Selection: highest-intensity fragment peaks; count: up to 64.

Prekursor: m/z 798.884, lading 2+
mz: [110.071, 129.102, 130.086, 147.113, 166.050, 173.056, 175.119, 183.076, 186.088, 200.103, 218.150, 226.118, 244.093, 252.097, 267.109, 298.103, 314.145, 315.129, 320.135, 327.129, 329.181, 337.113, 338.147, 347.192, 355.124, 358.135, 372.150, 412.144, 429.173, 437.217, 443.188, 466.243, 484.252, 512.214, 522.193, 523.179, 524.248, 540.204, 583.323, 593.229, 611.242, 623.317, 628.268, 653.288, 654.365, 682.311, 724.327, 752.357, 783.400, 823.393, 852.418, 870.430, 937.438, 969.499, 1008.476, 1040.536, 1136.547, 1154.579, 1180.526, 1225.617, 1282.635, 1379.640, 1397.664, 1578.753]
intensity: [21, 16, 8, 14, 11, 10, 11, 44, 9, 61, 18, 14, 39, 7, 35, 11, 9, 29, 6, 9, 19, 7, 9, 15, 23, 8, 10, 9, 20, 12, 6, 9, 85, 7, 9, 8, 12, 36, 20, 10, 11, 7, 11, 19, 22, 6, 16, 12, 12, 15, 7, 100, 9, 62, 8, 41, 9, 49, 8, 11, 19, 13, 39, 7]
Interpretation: AQDGANAVSEAVHEAK (confidence 99%)
Formula: C65H105N21O26
Monoisotopic mass: 1595.7540 Da
Source protein: SFRICE_006961 (SFRICE_006961, A0A2H1VY60)
Precursor neutral mass: 1595.753 Da
Residues the ladder does not order: A1-Q2, E10-A11
Matched peaks: 110.071 (imm(H)), 129.102 (y1-H2O), 130.086 (y1-NH3), 147.113 (y1), 173.056 (int. DG), 183.076 (b2-NH3), 186.088 (int. AN), 200.103 (b2), 218.150 (y2), 244.093 (int. QD), 267.109 (int. HE), 298.103 (b3-NH3), 314.145 (int. GANA), 315.129 (b3), 320.135 (int. HEA-H2O), 329.181 (y3-H2O), 338.147 (int. HEA), 347.192 (y3), 355.124 (b4-NH3), 358.135 (int. DGAN), 372.150 (b4), 437.217 (int. EAVH), 443.188 (b5), 466.243 (y4-H2O), 484.252 (y4), 540.204 (b6-NH3), 583.323 (y5), 611.242 (b7-NH3), 628.268 (b7), 783.400 (y7), 852.418 (y8-H2O), 870.430 (y8), 969.499 (y9), 1040.536 (y10), 1154.579 (y11), 1225.617 (y12), 1282.635 (y13), 1397.664 (y14)

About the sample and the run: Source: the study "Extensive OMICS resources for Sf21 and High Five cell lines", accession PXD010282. Species in the dataset: Spodoptera frugiperda and Trichoplusia ni. Sample details: strain: Sf21; material: cells; extract: tryptic peptides, high pH reversed-phase prefractionated; method: MaxQuant Andromeda peak list, HCD FTMS. Enzymatic digestion was performed using trypsin. Processing: isotope clusters collapsed and converted to charge 1; other peaks left as measured.